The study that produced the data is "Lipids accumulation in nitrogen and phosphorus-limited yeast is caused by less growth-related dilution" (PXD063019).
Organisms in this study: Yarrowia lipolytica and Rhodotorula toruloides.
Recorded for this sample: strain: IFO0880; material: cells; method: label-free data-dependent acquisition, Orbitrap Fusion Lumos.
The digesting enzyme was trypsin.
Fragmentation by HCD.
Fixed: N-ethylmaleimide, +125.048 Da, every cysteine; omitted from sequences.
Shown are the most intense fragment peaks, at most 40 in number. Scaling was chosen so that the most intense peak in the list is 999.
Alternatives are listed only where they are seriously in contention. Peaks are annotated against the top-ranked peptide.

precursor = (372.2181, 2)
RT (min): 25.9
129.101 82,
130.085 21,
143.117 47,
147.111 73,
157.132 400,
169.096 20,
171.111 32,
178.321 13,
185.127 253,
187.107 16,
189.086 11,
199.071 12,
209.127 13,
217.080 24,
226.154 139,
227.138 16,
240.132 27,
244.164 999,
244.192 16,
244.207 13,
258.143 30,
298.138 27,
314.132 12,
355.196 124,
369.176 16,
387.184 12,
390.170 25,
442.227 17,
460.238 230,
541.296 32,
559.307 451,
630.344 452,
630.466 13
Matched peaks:
y1 +K: 147.111
y2 +P: 244.164
y4 +SE: 460.238
y5 +V: 559.307
y6 +A: 630.344
b2 +LA: 185.127
y1-18: 129.101
y1-17: 130.085
y2-18: 226.154
y2-17: 227.138
y3-18: 355.196
y4-18: 442.227
y5-18: 541.296
a2: 157.132
AV-28 internal: 143.117
VS-18 internal: 169.096
AV internal: 171.111
VS internal: 187.107
SE-28 internal: 189.086
SE-18 internal: 199.071
SE internal: 217.080
AVS-18 internal: 240.132
AVS internal: 258.143
SEP internal: 314.132
AVSE internal: 387.184
Plausible peptides:
* LAVSEPK, 0.99
PTMs: none
Formula: C33H58N8O11
Matched intensity: 96%
Backbone bonds with an ion: 5 of 6
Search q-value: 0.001
Order taken from the database: S4-E5